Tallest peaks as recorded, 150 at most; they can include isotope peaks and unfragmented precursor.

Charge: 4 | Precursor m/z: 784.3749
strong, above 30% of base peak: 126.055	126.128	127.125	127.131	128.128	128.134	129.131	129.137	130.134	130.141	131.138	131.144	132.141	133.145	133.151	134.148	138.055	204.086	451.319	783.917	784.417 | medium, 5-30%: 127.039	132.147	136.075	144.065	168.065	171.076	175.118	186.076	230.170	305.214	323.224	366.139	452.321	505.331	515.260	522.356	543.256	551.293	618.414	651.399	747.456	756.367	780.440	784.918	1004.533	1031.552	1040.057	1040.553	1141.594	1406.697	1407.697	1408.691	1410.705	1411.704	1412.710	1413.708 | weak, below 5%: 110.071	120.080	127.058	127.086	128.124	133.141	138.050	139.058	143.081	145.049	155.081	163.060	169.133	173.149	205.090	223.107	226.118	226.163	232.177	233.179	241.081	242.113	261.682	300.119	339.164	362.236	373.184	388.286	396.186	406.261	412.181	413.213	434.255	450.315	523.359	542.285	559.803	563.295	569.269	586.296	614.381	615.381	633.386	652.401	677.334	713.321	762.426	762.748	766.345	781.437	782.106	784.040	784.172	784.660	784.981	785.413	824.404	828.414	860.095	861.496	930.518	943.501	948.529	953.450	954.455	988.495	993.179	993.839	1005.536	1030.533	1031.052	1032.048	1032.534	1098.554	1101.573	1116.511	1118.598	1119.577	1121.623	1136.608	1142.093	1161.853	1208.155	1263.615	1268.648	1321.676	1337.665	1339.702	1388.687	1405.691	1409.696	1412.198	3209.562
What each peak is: y1 (451.319) | y1++ (226.163) | y2 (522.356) | y2++ (261.682) | y3 (651.399) | y4 (780.440) | y5 (943.501) | y6 (1030.533) | b1 (406.261) | b2 (505.331) | b3 (618.414) | b4 (747.456) | b5 (861.496) | b6 (948.529) | b8 (1136.608) | y3-H2O (633.386) | y4-H2O (762.426) | b6-H2O (930.518) | b8-H2O (1118.598) | b8-NH3 (1119.577) | b10-H2O (1410.705) | ox HexNAc fragment (138.055) | ox HexNAc fragment (144.065) | ox HexNAc-2H2O (168.065) | ox HexNAc-H2O (186.076) | ox HexNAc (204.086) | ox HexHexNAc (366.139) | Y0++ (1040.057) | Y1++ (1141.594) | imm. Y (136.075) | cleaved tag (305.214) | tag reporter (126.128) | tag reporter (127.125) | tag reporter (127.131) | tag reporter (128.124) | tag reporter (128.128) | tag reporter (128.134) | tag reporter (129.131) | tag reporter (129.137) | tag reporter (130.134) | tag reporter (130.141) | tag reporter (131.138) | tag reporter (131.144) | tag reporter (132.141) | tag reporter (132.147) | tag reporter (133.141) | tag reporter (133.145) | tag reporter (133.151) | tag reporter (134.148) | ox HexNAc fragment iso1 (139.058) | ox HexNAc iso1 (205.090) | y1 iso1 (452.321) | y2 iso1 (523.359) | y3 iso1 (652.401) | y4 iso1 (781.437) | Y0++ iso1 (1040.553) | Y1++ iso1 (1142.093) | b10-H2O iso1 (1411.704) | b10-H2O iso2 (1412.710) | b10-H2O iso3 (1413.708)
Best candidate: [TMTpro]-TVLEN[Glycan:HexNAc2Hex4]STSYEEAK[TMTpro] picked at isotope +1
Est. probability: 90%
Modified residues: a TMTpro tag on the N-terminus, an N-glycan of composition HexNAc2Hex4 on N5 and a TMTpro tag on K13
Chemical formula: C118[13C]14H215N19[15N]4O62
Monoisotopic mass: 3132.4729 Da
Matched intensity: 68%
Protein: Acid ceramidase (ASAH1, Q13510)
Species: Homo sapiens
Measured neutral mass: 3133.470 Da (M+1 peak)

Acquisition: The biological source of the sample is Homo sapiens. Digestion protease: trypsin. Mass spectrometer Orbitrap Exploris 480, fragmentation HCD.